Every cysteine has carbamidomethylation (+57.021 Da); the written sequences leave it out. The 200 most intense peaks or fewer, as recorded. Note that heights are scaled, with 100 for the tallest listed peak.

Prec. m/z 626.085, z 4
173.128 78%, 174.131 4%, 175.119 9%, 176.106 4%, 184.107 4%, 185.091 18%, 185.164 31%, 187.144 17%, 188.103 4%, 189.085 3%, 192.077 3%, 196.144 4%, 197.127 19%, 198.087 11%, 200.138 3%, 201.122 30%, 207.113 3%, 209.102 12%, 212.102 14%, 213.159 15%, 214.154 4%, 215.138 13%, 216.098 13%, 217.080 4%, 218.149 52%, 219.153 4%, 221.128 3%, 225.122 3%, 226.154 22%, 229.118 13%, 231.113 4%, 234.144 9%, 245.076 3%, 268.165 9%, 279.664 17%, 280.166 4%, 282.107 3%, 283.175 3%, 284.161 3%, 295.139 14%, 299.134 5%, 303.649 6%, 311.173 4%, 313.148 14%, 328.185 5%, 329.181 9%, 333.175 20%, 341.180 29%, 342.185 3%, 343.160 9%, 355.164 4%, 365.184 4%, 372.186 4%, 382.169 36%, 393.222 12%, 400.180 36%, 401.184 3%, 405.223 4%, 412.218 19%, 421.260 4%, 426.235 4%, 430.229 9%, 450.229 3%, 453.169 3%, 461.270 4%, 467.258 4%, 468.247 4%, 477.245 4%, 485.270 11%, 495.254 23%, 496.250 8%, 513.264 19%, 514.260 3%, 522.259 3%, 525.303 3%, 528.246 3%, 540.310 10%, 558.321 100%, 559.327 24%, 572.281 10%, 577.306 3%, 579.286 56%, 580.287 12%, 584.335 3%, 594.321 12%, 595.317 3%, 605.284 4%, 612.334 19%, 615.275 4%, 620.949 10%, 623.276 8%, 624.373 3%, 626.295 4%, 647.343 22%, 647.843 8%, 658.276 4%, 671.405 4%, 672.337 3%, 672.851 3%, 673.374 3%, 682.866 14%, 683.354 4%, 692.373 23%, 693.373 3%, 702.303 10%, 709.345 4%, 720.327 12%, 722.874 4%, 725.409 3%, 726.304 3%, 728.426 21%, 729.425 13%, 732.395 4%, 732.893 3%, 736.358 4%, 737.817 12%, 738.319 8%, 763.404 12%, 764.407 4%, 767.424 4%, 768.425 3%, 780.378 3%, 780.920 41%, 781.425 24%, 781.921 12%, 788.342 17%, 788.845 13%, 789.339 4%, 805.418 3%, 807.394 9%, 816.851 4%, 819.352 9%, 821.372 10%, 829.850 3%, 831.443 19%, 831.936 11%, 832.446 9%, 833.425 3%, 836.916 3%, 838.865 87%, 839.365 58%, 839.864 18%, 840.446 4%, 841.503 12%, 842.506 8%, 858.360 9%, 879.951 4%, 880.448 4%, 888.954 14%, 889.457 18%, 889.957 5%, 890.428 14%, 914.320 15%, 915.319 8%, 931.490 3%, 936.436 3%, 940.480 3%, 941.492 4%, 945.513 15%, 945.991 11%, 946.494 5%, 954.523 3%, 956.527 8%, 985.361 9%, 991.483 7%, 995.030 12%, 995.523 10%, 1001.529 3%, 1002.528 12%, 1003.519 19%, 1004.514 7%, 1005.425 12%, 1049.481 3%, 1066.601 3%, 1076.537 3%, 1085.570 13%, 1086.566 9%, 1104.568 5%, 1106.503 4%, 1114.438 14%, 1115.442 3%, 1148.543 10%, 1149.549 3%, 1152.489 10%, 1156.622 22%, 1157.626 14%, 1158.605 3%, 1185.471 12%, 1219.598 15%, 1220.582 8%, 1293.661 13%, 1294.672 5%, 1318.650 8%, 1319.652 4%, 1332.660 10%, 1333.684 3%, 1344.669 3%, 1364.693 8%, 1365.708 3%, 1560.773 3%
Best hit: SPNTIVLDTPVAHAEDLGLPKDAK
Estimated probability: 99%
PTMs: none
Molecular formula: C110H181N29O37
Monoisotopic mass: 2500.3173 Da
Bond coverage: 22 of 23
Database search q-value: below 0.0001
Protein match: phosphoenolpyruvate carboxykinase (ATP) (IGS65_001645, A0AAX1K3W5)
Protein positions: 51-74
Organism: Streptococcus mutans
Precursor neutral mass: 2500.311 Da
Peak labels:
558.321: y5
218.149: y2
780.920: y15^2
400.180: b4
382.169: b4-H2O
201.122: y2-NH3
341.180: internal PKD
559.327: y5 M+1
781.425: y15^2 M+1
495.254: b5-H2O
1156.622: y11
647.343: y12^2
728.426: y7
333.175: y3
513.264: b5
831.443: y16^2
612.334: b6
412.218: internal PKDA
889.457: y17^2 M+1
185.091: b2
279.664: y5^2
945.513: y18^2
682.866: y13^2
1157.626: y11 M+1
313.148: internal PNT
295.139: internal PNT-H2O
888.954: y17^2
1293.661: y12
1085.570: y10
729.425: y7 M+1
594.321: b6-H2O
841.503: y8
781.921: y15^2 M+2
995.030: y19^2
485.270: a5
540.310: y5-H2O
995.523: y19^2 M+1
1086.566: y10 M+1
329.181: internal NTI
268.165: internal PVA
956.527: y9
842.506: y8 M+1
647.843: y12^2 M+1
1364.693: y13
328.185: internal VLD
1294.672: y12 M+1
889.957: y17^2 M+2
299.134: b3
880.448: y17-H2O^2 M+1
372.186: a4
219.153: y2 M+1
280.166: y5^2 M+1
879.951: y17-H2O^2
840.446: b8
426.235: internal PNTI
671.405: y6
405.223: internal PVAH
461.270: y4
941.492: b9
732.395: y14^2
421.260: y8^2
200.138: y2-H2O
342.185: internal PKD M+1
584.335: a6
725.409: b7
453.169: internal HAED
401.184: b4 M+1
282.107: b3-NH3
732.893: y14^2 M+1
805.418: y23^3
525.303: internal PNTIV
Another precursor seems to contribute: QLGYQHFFDQSYMSK [z=3] - y2 234.144, y3 365.184, y4 528.246, y5 615.275, y7 858.360, y8 1005.425, y9 1152.489

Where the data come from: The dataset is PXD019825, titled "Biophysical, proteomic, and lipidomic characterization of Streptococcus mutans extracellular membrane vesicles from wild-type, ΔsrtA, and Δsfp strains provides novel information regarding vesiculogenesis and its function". The sample is from Streptococcus mutans serotype C. Digested with trypsin. Spectrometer: Q Exactive HF.